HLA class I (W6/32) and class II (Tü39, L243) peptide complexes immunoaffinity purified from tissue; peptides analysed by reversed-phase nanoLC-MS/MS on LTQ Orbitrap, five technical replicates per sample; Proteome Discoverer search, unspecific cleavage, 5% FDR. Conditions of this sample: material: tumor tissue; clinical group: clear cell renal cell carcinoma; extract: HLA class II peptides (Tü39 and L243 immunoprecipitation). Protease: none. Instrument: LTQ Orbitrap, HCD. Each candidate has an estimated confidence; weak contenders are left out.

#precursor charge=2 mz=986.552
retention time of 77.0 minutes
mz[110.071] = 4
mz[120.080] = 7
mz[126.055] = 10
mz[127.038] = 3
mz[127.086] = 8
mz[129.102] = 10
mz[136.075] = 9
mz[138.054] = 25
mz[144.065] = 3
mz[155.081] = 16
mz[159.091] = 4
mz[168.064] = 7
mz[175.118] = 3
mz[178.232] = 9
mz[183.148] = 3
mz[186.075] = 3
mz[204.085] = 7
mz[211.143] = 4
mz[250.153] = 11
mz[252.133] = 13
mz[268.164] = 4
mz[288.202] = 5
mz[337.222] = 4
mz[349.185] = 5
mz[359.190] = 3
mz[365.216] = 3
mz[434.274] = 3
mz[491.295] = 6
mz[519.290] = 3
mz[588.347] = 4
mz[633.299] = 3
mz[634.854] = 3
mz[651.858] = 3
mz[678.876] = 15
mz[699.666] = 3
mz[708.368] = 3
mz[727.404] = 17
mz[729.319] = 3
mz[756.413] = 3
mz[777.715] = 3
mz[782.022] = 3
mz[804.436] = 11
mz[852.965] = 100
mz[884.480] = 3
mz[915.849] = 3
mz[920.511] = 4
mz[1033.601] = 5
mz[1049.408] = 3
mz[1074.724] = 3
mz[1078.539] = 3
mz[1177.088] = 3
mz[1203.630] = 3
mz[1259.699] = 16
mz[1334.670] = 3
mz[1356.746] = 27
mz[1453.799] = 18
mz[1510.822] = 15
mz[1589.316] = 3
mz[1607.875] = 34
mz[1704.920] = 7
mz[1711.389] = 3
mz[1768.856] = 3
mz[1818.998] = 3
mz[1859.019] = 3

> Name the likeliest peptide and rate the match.
GPLPPGPPPEIVIYQELR
Assignment confidence: 0.99
Also possible: none

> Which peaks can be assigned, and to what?
175.12: y1 | 288.20: y2 | 708.37: y5 | 920.51: y7 | 1033.60: y8 | 1259.70: y10 | 1356.75: y11 | 678.88: y11++ | 1453.80: y12 | 727.40: y12++ | 1510.82: y13 | 1607.88: y14 | 804.44: y14++ | 1704.92: y15 | 852.97: y15++ | 155.08: b2 | 268.16: b3 | 365.22: b4 | 519.29: b6 | 250.15: b3-H2O | 127.09: a2 | 337.22: a4 | 491.30: a6 | 183.15: int. PL-CO | 211.14: int. PL | 252.13: int. PPG | 349.19: int. PPGP | 136.08: Y immonium

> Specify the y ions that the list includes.
y1, y2, y5, y7, y8, y10, y11, y12, y13, y14 and y15.

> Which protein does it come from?
Prostaglandin reductase 1 (PTGR1, Q14914), residues 249 to 266.

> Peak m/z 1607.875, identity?
That peak, m/z 1607.875, is y14: the last 14 residues (PGPPPEIVIYQELR), charge 1+.

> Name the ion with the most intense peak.
The peak at m/z 852.965 comes from y15++, that is, the last 15 residues (PPGPPPEIVIYQELR), charge 2+.